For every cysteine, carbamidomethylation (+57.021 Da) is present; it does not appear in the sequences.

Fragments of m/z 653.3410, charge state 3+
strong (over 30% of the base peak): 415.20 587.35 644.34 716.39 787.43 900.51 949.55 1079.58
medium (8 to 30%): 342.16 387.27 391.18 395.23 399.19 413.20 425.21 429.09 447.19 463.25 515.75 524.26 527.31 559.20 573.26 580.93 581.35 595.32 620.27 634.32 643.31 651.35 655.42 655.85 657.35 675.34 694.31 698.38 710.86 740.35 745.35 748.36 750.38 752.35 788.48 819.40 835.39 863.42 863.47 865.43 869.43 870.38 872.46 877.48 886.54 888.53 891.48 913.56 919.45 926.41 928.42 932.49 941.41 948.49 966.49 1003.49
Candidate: IIGGDDVDSSVLAEAELVR
Match confidence: probable
Mods: none
Elemental formula: C83H140N22O32
Precursor mass error: +0.4 ppm
Bonds covered: 5 of 18
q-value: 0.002
Measured neutral mass: 1957.001 Da
Explained peaks: y3 = 387.27, y5 = 587.35, y6 = 716.39, y7 = 787.43, y8 = 900.51, y6-H2O = 698.38, b10-H2O = 941.41

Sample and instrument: Material from Arabidopsis thaliana was analysed. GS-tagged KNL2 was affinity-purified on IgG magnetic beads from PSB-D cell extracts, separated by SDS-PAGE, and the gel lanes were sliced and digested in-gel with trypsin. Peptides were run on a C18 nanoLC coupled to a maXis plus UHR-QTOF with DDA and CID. The sample: extract: IgG bead affinity purification, in-gel tryptic digest. The protein sample was treated with trypsin for digestion. Source instrument: maXis.